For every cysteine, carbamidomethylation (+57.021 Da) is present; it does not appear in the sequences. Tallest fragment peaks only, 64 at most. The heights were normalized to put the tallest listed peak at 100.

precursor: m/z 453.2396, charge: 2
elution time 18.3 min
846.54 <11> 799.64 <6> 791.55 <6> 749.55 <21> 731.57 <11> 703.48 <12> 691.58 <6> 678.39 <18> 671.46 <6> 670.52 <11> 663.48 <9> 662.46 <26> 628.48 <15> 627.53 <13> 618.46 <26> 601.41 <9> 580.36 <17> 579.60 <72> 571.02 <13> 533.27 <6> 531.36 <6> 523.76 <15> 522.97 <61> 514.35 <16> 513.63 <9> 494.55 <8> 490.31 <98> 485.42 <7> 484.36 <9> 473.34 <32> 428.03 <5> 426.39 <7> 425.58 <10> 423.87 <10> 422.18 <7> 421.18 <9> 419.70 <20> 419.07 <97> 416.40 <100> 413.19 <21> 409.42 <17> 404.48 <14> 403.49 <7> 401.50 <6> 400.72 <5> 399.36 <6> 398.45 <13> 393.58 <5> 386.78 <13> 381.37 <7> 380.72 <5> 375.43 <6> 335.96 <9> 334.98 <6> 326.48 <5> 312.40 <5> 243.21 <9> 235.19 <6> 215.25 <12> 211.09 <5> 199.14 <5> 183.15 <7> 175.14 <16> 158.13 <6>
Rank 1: RAFDQIR
Reliability: very high, 99%
Theoretical neutral mass: 904.4879 Da; Mass error: -25.7 ppm; Intensity explained: 34%; Cleavages seen: 6 of 6; Measured neutral mass: 904.465 Da; Termini: one end was not made by the enzyme; Order taken from the database: none
Annotated peaks: 175.14 y1+ +R, 416.40 y3+ +QI, 531.36 y4+ +D, 678.39 y5+ +F, 749.55 y6+ +A, 490.31 b4+, 618.46 b5+ +Q, 731.57 b6+ +I, 158.13 y1-NH3+, 514.35 y4-NH3+, 211.09 b2-NH3+, 473.34 b4-NH3+, 601.41 b5-NH3+

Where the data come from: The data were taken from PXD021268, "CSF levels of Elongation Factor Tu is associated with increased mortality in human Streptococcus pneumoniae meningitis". The sample was sourced from Homo sapiens. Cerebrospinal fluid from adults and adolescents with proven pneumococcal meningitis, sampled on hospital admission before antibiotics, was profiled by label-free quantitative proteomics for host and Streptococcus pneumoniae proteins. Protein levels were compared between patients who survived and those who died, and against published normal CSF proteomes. The sample: material: cerebrospinal fluid; clinical group: pneumococcal meningitis; time: hospital admission, before antibiotics. Cleaved with trypsin. The mass spectrometer used was LTQ Orbitrap, with CID as the fragmentation method. MS2 resolution: low (0.5 m/z tolerance).